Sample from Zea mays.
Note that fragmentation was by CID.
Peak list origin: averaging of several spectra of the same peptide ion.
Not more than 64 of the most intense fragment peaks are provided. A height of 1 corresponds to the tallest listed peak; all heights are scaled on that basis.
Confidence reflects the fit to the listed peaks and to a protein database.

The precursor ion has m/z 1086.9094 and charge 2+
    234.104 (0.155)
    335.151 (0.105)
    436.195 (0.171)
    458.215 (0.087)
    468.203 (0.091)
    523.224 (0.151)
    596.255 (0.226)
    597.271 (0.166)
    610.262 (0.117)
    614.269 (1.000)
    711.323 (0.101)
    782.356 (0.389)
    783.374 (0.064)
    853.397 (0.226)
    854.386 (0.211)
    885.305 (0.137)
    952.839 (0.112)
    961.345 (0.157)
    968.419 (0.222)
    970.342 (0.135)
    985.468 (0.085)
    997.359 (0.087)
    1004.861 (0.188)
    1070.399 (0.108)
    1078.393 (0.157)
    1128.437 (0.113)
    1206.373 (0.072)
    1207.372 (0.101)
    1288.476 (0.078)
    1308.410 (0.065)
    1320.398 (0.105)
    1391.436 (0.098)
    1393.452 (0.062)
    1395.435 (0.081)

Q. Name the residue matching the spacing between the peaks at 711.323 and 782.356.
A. The residue matching the gap of 71.033 is alanine (A), residue mass 71.037.

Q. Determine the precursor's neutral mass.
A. M = (m/z − 1.00728) × 2 = 2171.804 Da.

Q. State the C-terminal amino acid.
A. It is alanine (A).

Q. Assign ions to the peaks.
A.
ion	m/z
y3 +SGA	234.10
y4 +T	335.15
y5 +T	436.20
y6 +S	523.22
y7 +S	610.26
y9 +DC[+57.0215]	885.31
y12 +DC[+57.0215]C[+57.0215]	1320.40
y13 +A	1391.44
b5	614.27
b6 +P	711.32
b7 +A	782.36
b8 +A	853.40
b9 +D	968.42
b10 +C[+57.0215]	1128.44
b11 +C[+57.0215]	1288.48
b4-H2O	468.20
b5-H2O	596.26
p-NH3(2+)	1078.39
b8 isotope	854.39

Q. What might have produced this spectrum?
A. EVEQQPAADC[+57.0215]C[+57.0215]DC[+57.0215]SSTTSGA, very high, 99%

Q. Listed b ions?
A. b5, b6, b7, b8, b9, b10 and b11.